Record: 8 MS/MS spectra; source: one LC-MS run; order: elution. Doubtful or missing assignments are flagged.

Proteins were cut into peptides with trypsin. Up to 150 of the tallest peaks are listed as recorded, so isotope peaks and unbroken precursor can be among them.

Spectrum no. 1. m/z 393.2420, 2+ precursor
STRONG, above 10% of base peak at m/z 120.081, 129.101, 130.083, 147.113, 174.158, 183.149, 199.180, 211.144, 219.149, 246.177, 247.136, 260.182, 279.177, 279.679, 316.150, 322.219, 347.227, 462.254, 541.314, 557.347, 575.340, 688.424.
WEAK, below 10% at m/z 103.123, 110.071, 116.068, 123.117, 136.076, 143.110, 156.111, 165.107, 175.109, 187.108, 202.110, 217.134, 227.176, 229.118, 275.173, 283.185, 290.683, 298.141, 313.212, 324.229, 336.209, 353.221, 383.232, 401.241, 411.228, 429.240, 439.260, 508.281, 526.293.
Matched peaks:
  147.113 y1
  347.227 y3
  462.254 y4
  575.340 y5
  688.424 y6
  211.144 b2
  324.229 b3
  439.260 b4
  526.293 b5
  129.101 y1-H2O
  508.281 b5-H2O
  183.149 a2
  199.180 internal-IL-CO
  227.176 internal-IL
  229.118 internal-LD
  298.141 internal-LDS-H2O
  316.150 internal-LDS
Peptide candidates: {"PILDSIK": "fairly high, 90%"}
Residues the ladder does not order: none

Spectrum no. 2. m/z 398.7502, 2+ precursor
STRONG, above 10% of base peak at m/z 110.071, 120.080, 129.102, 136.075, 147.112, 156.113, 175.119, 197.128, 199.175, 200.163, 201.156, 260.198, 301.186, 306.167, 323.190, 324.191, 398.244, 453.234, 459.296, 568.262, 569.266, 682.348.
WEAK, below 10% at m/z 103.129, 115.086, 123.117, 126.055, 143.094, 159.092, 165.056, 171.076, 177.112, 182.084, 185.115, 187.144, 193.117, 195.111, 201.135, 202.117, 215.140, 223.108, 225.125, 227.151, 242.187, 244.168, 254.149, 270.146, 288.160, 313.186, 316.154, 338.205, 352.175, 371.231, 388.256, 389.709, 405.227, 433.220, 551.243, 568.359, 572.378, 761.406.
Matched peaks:
  147.112 y1
  260.198 y2
  459.296 y4
  572.378 y5
  225.125 b2
  338.205 b3
  129.102 y1-H2O
  242.187 y2-H2O
  197.128 a2
Peptide candidates: {"[-17.0265]-QIIQAIK": "very low, 10%", "[-17.0265]-QILQAIK": "very low, 10%", "[-17.0265]-QLLQALK": "very low, 10%", "[-17.0265]-QILQALK": "very low, 10%"}

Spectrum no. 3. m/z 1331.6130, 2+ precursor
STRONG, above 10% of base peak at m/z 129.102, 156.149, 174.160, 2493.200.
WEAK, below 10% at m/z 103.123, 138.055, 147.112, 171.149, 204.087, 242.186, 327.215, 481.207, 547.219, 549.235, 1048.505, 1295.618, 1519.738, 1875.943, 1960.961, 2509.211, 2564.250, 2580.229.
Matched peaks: none made
Peptide candidates: no peptide assigned

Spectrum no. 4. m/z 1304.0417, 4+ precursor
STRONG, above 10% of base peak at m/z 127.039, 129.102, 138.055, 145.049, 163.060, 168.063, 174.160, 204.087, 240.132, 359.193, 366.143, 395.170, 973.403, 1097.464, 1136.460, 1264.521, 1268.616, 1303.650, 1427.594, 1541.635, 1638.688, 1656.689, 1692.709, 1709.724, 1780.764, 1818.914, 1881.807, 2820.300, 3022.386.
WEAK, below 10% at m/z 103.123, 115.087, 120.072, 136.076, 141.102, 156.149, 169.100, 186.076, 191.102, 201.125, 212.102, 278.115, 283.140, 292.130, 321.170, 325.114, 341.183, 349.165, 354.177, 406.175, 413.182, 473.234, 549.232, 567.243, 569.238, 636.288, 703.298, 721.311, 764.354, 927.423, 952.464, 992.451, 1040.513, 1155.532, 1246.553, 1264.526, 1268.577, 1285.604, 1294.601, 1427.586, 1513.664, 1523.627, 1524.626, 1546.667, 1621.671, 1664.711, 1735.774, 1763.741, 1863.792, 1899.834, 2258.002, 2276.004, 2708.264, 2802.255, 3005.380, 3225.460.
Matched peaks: none made
Peptide candidates: no reliable match

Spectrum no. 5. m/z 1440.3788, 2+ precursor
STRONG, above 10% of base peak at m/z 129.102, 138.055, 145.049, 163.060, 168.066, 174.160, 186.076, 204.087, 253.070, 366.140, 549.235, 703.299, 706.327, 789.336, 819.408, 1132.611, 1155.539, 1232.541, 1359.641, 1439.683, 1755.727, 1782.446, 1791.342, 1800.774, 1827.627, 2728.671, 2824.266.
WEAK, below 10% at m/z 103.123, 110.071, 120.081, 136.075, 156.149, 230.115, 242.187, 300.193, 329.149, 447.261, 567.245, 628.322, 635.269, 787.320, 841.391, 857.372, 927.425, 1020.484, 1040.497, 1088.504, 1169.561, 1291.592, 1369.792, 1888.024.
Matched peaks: none made
Peptide candidates: none found

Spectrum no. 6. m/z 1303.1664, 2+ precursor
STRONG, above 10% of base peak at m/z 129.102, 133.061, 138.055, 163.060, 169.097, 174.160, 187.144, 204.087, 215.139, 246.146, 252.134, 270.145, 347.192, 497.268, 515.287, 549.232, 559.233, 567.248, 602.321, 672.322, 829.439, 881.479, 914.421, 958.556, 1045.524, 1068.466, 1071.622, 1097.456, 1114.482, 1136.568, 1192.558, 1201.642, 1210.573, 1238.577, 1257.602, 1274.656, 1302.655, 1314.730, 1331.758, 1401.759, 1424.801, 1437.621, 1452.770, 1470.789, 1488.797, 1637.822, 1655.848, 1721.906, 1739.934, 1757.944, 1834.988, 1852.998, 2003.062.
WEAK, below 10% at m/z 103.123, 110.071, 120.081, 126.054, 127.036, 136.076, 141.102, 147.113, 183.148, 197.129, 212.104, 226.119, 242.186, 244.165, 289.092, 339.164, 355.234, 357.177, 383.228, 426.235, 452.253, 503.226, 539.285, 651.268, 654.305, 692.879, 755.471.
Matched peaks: none made
Peptide candidates: no reliable match

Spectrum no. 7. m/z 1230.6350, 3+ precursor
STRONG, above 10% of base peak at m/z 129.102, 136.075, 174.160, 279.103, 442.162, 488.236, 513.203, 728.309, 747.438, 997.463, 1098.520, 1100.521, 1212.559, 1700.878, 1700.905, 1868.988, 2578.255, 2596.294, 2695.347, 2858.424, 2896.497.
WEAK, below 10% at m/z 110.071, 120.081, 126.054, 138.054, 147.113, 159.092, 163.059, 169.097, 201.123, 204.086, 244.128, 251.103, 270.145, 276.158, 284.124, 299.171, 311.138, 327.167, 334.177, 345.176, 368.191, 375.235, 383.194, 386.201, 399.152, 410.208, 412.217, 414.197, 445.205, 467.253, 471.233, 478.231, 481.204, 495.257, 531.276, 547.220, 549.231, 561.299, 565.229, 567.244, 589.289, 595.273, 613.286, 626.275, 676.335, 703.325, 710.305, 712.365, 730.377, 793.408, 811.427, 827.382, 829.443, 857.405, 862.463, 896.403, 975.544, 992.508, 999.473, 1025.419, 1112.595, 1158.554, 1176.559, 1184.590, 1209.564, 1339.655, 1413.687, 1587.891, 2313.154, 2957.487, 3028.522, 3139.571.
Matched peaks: none made
Peptide candidates: none found

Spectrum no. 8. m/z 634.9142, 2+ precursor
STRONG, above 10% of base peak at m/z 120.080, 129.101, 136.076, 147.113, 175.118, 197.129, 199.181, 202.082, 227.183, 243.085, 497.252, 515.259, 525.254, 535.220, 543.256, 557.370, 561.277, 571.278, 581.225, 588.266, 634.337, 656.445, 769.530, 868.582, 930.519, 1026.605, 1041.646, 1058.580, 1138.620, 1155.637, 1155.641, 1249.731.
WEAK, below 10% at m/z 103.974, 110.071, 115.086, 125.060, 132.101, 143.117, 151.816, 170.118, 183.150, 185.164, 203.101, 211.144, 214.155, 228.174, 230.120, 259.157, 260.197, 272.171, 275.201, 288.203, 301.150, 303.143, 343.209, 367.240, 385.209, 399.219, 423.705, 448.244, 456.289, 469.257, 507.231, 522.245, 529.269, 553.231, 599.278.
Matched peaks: none made
Peptide candidates: no peptide assigned